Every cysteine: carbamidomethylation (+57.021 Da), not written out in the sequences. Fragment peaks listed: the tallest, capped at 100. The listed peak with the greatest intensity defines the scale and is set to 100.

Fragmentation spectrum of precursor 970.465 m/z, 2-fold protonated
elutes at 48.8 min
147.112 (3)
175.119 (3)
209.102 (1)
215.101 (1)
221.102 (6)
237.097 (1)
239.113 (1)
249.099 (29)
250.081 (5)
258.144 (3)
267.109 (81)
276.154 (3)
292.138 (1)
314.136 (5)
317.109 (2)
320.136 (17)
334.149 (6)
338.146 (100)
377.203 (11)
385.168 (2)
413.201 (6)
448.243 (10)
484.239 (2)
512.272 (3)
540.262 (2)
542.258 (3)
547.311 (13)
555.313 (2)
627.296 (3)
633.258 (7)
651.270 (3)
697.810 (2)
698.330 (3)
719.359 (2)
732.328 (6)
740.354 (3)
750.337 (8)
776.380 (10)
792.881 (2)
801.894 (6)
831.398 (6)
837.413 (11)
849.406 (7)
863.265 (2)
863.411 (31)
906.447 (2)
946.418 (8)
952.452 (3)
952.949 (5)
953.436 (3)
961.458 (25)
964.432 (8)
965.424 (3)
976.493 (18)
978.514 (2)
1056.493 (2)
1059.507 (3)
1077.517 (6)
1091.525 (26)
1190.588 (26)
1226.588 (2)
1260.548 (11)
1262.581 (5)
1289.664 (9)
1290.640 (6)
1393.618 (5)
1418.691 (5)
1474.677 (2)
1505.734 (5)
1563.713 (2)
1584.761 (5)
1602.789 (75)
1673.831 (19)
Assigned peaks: 147.112 = y1+ | 209.102 = internal HA | 215.101 = internal VD | 239.113 = a2+ | 249.099 = b2-H2O+ | 258.144 = y2-H2O+ | 267.109 = b2+ | 276.154 = y2+ | 314.136 = internal PSE | 317.109 = internal SGGD | 320.136 = b3-H2O+ | 338.146 = b3+ | 377.203 = y3+ | 385.168 = internal APSE | 413.201 = internal PSEV | 448.243 = y4+ | 512.272 = internal PSEVV | 547.311 = y5+ | 627.296 = internal PSEVVD | 633.258 = b6-H2O+ | 651.270 = b6+ | 719.359 = y7+ | 732.328 = b7-H2O+ | 750.337 = b7+ | 776.380 = y8+ | 792.881 = y16-H2O++ | 801.894 = y16++ | 831.398 = b8-H2O+ | 837.413 = y17++ | 849.406 = b8+ | 863.411 = y9+ | 946.418 = b9-H2O+ | 961.458 = parent-H2O++ | 964.432 = b9+ | 976.493 = y10+ | 1059.507 = b10-H2O+ | 1077.517 = b10+ | 1091.525 = y11+ | 1190.588 = y12+ | 1289.664 = y13+ | 1393.618 = b14+ | 1418.691 = y14+ | 1474.677 = b15-H2O+ | 1505.734 = y15+ | 1563.713 = b16+ | 1584.761 = y16-H2O+ | 1602.789 = y16+ | 1673.831 = y17+
Best hit: EHAPSEVVDISGGDVATEK
Probability correct: 99%
Other contenders: none in contention
Theoretical neutral mass: 1938.9171 Da; Share of listed intensity explained: 88%; Bond coverage: 16 of 18; Order not shown by the fragments: E1-H2, G13-D14

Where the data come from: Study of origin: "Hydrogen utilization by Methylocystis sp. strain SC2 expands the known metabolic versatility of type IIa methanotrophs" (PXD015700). The sample was sourced from Methylocystis hydrogenophila. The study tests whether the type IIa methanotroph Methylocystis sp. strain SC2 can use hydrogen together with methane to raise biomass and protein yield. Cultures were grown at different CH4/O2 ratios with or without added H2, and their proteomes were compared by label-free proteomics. Sample details: strain: SC2; material: cells. The protease here was trypsin. Spectra from Q Exactive.